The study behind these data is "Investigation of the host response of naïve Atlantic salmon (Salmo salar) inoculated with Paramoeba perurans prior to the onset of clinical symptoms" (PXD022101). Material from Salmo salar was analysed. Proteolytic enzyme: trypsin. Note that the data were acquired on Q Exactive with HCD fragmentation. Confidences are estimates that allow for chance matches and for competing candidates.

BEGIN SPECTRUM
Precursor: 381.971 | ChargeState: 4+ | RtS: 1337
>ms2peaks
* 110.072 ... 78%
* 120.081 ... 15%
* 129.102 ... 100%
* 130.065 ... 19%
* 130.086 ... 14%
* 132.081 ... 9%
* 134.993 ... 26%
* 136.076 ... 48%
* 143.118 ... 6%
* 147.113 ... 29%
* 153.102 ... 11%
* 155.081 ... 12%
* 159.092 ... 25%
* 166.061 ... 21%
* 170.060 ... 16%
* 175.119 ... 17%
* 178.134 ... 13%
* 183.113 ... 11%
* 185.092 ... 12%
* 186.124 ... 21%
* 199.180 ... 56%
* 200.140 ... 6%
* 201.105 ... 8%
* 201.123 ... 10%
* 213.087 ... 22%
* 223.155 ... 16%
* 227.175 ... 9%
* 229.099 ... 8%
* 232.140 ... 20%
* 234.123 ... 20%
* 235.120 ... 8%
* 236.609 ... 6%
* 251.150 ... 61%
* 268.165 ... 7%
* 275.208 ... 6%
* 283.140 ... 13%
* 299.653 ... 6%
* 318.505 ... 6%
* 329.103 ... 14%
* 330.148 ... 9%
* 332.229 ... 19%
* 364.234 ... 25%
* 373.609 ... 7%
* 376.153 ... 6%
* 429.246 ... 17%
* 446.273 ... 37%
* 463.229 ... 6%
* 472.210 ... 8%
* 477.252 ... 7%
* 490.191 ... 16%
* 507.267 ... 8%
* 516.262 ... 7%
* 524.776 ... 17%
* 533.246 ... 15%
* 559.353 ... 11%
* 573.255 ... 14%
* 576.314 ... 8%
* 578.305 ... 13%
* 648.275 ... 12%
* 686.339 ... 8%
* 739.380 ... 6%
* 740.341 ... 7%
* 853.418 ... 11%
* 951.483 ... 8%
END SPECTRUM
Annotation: 147.113 y1 +K | 275.208 y2 +K | 332.229 y3 +G | 446.273 y4 +N | 559.353 y5 +I | 951.483 y8 +DYN | 524.776 y9++ +P | 227.175 b2 +II | 129.102 y1-H2O | 130.086 y1-NH3 | 429.246 y4-NH3 | 516.262 y9-NH3++ | 199.180 a2 | 364.234 ILH internal | 376.153 PDY internal | 463.229 LHPD internal | 490.191 PDYN internal | 110.072 imm H | 136.076 imm Y
Candidate: IILHPDYNINGKK
Probability correct: 90%
Lower-ranked matches: nothing close
PTMs: none
Elemental formula: C70H113N19O19
Explained intensity: 46%
Bonds covered: 8 of 12
Taxon: Salmo salar
Precursor neutral mass: 1523.855 Da